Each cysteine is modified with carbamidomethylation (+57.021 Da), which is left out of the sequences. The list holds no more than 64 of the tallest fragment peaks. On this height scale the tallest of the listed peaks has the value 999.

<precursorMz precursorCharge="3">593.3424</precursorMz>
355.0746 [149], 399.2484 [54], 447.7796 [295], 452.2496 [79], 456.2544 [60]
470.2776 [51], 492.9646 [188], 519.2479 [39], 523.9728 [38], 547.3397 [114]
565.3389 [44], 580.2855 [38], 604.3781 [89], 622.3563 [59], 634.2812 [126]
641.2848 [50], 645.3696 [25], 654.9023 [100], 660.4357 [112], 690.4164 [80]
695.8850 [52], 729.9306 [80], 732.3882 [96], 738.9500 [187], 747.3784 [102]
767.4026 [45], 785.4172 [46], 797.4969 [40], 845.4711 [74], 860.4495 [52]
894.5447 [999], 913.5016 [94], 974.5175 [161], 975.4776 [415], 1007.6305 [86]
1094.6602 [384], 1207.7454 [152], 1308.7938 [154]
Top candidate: ATEPATLSIPHLVTSLK (confident, 99%)
Modified residues: none
Elemental formula: C80H136N20O25
Theoretical neutral mass: 1776.9985 Da
Mass error: +3.8 ppm
Precursor neutral mass: 1777.005 Da
Assignments:
y5	547.3397
y6	660.4357
y7	797.4969
y7 2+	399.2484
y8	894.5447
y8 2+	447.7796
y9	1007.6305
y10	1094.6602
y11	1207.7454
y11 2+	604.3781
y12	1308.7938
y12 2+	654.9023
y13 2+	690.4164
y14 2+	738.9500
y14 3+	492.9646
y14-H2O 2+	729.9306
y16-NH3 2+	845.4711

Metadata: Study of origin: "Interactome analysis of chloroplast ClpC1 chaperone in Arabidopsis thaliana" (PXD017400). Species of origin: Arabidopsis thaliana. Recorded for this sample: material: rosette leaf, StrepTactin affinity eluate. For digestion, trypsin was used. Data acquired on Q Exactive.